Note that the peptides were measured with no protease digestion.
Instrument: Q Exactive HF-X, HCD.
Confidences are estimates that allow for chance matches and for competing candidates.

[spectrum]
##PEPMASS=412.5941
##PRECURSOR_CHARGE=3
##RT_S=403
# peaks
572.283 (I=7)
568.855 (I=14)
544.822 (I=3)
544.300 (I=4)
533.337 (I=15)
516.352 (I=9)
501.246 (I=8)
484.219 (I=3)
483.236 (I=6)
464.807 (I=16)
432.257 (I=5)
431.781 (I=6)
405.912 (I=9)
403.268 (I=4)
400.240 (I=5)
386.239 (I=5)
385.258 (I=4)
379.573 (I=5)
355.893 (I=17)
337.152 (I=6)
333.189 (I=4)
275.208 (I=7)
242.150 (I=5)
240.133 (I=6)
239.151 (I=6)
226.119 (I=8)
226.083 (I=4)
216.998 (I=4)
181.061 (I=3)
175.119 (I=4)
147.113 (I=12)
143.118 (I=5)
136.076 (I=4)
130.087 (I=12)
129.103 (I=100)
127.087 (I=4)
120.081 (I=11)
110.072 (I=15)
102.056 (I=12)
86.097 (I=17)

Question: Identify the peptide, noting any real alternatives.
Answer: {"VAHKRLVVGTR": "99%"}

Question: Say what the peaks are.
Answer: imm(L/I) 86.097, y_9+++ 355.893, y_8++ 464.807, imm(H) 110.072, y_9++ 533.337, y_10++ 568.855, y_4 432.257, y_10+++ 379.573, a_2 143.118, y_1 175.119, y_3 333.189